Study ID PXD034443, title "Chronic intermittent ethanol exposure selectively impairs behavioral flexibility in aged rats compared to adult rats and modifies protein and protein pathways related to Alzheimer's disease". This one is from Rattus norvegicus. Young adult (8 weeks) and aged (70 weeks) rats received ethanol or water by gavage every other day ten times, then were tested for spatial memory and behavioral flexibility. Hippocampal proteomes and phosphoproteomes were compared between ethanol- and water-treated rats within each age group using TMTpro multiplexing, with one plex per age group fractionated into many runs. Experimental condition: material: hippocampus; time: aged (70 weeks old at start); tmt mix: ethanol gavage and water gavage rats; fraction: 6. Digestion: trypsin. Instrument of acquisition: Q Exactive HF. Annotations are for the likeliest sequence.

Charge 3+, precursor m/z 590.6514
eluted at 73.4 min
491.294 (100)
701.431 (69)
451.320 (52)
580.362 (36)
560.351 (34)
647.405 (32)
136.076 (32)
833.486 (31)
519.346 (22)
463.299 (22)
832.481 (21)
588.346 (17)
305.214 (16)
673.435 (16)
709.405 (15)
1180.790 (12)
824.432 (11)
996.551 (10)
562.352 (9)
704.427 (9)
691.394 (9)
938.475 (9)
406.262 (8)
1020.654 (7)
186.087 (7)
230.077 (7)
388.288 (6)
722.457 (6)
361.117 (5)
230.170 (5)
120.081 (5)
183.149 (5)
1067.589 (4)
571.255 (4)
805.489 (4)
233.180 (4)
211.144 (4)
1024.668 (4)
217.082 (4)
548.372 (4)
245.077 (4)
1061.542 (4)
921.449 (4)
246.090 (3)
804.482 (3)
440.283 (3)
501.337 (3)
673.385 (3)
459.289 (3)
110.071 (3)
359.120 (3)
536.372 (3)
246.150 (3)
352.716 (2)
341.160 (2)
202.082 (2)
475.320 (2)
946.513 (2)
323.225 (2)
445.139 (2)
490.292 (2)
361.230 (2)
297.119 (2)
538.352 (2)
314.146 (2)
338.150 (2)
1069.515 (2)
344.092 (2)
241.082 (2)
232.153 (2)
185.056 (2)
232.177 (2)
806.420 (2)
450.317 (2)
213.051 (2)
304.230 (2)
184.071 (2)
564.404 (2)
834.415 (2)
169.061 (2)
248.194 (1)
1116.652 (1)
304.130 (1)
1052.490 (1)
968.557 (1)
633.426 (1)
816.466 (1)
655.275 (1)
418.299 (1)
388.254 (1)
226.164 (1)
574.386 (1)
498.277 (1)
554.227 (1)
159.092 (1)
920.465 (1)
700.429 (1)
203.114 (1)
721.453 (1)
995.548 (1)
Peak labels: 159.092 Imm-W | 183.149 int PL-CO | 202.082 int ND-CO | 211.144 int PL | 217.082 int DE-CO | 226.164 y1++ | 230.077 int ND | 245.077 int DE | 246.090 int MN | 305.214 tag ion | 359.120 int NDE | 361.117 int MND | 451.320 y1 | 463.299 a1 | 491.294 b1 | 560.351 a2 | 562.352 y2-H2O | 571.255 int PLMND | 580.362 y2 | 588.346 b2 | 673.435 a3 | 691.394 y3-H2O | 701.431 b3 | 709.405 y3 | 806.420 y4-H2O | 824.432 y4 | 920.465 y5-H2O | 921.449 y5-NH3 | 938.475 y5 | 946.513 b5 | 1052.490 y6-NH3 | 1061.542 b6 | 1069.515 y6
Candidate: [TMTpro]-WPLMNDEEK[TMTpro]
Chance of being right: 99%
Modifications: a TMTpro tag on the N-terminus and a TMTpro tag on K9 | Molecular formula: C67[13C]14H126N14[15N]4O23S | Monoisotopic mass: 1768.9315 Da | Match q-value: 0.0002 | From protein: Dmx-like 2 (Dmxl2, F1M3W5) | Residues: 1053-1061 | Taxon: Rattus norvegicus